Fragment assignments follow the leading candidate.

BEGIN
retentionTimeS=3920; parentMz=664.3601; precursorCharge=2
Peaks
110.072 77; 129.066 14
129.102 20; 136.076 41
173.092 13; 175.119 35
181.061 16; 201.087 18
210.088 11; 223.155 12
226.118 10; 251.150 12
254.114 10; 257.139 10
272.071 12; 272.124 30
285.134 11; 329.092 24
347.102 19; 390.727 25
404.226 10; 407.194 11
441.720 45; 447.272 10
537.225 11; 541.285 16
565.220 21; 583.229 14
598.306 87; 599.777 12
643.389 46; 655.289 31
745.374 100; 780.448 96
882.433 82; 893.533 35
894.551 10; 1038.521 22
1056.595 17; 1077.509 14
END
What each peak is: y1 +R at 175.119; y5 at 643.389; y6 +H at 780.448; y6^2 at 390.727; y7 +I at 893.533; y7^2 at 447.272; y8 +Y at 1056.595; b2 +EA at 201.087; b3 +A at 272.124; b3-H2O at 254.114; a2 at 173.092; internal-IH-CO at 223.155; internal-IH at 251.150; imm. H at 110.072; imm. Y at 136.076
Best hit: EAAYIHNLIQR
How sure: 99%
Modifications: none
Elemental formula: C59H94N18O17
Calculated monoisotopic mass: 1326.7044 Da
Cleavages seen: 6 of 10
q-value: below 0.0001
Observed mass: 1326.706 Da
Order taken from the database: E1-A2, N7-Q10

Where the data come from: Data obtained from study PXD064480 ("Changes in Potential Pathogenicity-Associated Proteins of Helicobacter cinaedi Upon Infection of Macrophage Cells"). Sample source (organism): Helicobacter cinaedi CCUG 18818 = ATCC BAA-847. The sample: strain: ATCC BAA-847. Peptides were generated by digestion with trypsin. Mass spectrometer: Q Exactive HF.